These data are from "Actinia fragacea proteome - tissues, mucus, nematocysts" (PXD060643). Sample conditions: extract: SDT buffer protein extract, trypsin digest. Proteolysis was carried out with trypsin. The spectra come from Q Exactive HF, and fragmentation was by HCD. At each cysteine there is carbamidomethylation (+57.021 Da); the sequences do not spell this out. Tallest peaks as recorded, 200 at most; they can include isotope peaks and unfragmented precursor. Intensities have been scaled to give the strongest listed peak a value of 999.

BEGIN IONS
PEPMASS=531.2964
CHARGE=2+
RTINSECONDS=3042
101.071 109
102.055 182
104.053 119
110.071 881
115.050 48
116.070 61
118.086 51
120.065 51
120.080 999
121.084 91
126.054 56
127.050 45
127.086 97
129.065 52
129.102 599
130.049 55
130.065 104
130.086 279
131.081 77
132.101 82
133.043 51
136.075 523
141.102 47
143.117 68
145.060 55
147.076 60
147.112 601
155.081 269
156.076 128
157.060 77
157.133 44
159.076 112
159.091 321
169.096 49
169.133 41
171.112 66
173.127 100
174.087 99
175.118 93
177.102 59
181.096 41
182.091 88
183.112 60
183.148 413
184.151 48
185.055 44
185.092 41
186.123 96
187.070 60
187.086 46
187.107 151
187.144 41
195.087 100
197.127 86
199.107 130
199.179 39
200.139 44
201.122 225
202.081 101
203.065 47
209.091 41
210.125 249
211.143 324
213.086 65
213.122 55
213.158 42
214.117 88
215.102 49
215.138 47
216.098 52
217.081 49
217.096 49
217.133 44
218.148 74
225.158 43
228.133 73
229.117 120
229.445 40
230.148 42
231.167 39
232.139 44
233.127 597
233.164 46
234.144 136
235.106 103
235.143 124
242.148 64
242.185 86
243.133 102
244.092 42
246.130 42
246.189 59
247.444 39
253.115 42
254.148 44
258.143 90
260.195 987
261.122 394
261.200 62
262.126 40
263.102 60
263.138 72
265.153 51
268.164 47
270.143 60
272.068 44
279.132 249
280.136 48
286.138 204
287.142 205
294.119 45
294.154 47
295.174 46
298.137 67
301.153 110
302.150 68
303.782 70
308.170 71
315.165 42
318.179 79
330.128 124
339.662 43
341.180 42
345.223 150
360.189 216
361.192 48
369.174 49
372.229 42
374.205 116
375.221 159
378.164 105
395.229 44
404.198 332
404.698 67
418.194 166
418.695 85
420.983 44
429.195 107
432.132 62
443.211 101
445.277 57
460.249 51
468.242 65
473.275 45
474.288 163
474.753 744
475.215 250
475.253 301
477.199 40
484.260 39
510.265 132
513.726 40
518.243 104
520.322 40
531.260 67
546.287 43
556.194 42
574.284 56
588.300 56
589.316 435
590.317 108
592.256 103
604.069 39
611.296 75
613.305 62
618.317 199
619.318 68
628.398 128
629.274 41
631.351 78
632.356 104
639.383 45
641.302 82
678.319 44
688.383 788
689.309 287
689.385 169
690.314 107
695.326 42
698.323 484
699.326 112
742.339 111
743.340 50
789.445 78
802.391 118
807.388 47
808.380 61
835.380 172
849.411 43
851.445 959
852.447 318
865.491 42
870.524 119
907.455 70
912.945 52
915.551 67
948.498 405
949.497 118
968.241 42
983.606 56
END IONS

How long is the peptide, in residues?
The peptide is 9 residues long.

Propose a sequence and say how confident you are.
LPYVDVDLK, probability 99%

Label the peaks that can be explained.
y1 at 147.112, y2 at 260.195, y3 at 375.221, y4 at 474.288, y5 at 589.316, y6 at 688.383, y7 at 851.445, y8 at 948.498, y8^2 at 474.753, b2 at 211.143, b3 at 374.205, b4 at 473.275, b5 at 588.300, b7 at 802.391, y1-H2O at 129.102, y1-NH3 at 130.086, y2-H2O at 242.185, a2 at 183.148, a4 at 445.277, internal-DVD at 330.128, internal-PYV at 360.189, internal-YVD at 378.164, internal-VDVD at 429.195, internal-DVDL at 443.211, internal-PYVD at 475.215, internal-PYVDV at 574.284, internal-PYVDVD at 689.309, immonium Y at 136.075, a2+i at 184.151, y2+i at 261.200, internal-PYV+i at 361.192, y8^2+i at 475.253, y5+i at 590.317, y6+i at 689.385, internal-PYVDVD+i at 690.314, y7+i at 852.447, y8+i at 949.497

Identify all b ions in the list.
b2, b3, b4, b5 and b7.

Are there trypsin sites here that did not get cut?
Zero.